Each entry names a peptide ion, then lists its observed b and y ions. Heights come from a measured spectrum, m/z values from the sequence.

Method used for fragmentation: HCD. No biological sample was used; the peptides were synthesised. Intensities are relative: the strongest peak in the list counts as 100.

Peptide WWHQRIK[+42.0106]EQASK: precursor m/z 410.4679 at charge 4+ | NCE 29
(234.145,100) = y2
(147.113,88) = y1
(305.182,66) = y3
(565.320,66) = y9++
(633.849,49) = y10++
(422.902,43) = y10+++
(603.812,40) = b8++
(498.253,39) = b11+++
(539.291,38) = b7++
(423.240,28) = y7++
(484.928,26) = y11+++
(454.238,23) = b6++
(397.696,16) = b5++
(501.291,16) = y8++
(433.241,13) = y4
(907.469,13) = b6
(510.225,10) = b3
(562.283,10) = y5
(667.841,10) = b9++
(373.166,8) = b2
(732.389,4) = y6
(255.616,3) = b3++
(402.877,3) = b8+++

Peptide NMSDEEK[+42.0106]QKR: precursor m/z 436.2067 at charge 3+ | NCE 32
(531.265,100) = y8++
(487.749,69) = y7++
(430.235,35) = y6++
(601.378,23) = y4
(730.421,23) = y5
(175.119,22) = y1
(859.463,16) = y6
(431.272,15) = y3
(303.214,14) = y2
(365.714,14) = y5++
(596.785,10) = y9++
(301.193,8) = y4++
(246.091,7) = b2
(974.490,4) = y7
(448.150,3) = b4

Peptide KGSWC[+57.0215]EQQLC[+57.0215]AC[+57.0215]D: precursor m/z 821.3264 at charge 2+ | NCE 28
(294.075,100) = y2
(1117.510,48) = b9
(525.143,30) = y4
(365.113,28) = y3
(1004.425,28) = b8
(1348.577,23) = b11
(1277.540,22) = b10
(876.367,17) = b7
(502.716,16) = b8++
(748.308,12) = b6
(559.258,9) = b9++
(638.227,8) = y5
(459.235,7) = b4
(619.266,7) = b5
(639.274,7) = b10++
(438.687,5) = b7++
(674.792,5) = b11++
(766.286,3) = y6
(273.156,2) = b3
(754.808,2) = b12++
(894.344,2) = y7

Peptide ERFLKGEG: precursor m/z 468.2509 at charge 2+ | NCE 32
(674.398,100) = b5
(546.303,74) = b4
(430.735,41) = b7++
(366.214,29) = b6++
(390.198,26) = y4
(433.219,26) = b3
(403.730,24) = y7++
(731.420,24) = b6
(286.151,19) = b2
(262.103,11) = y3
(650.351,7) = y6
(205.082,6) = y2
(503.282,5) = y5
(337.703,4) = b5++

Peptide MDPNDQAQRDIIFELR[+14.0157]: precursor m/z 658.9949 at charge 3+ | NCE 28
(864.955,100) = y14++
(816.429,27) = y13++
(759.407,20) = y12++
(247.075,18) = b2
(578.330,17) = y4
(691.414,15) = y5
(701.894,14) = y11++
(922.469,14) = y15++
(302.219,13) = y2
(637.864,8) = y10++
(602.346,4) = y9++
(189.135,3) = y1
(431.261,3) = y3
(538.317,3) = y8++
(804.498,3) = y6
(586.243,2) = b10++
(919.525,2) = y7
(289.668,1) = y4++
(346.211,1) = y5++
(642.786,1) = b11++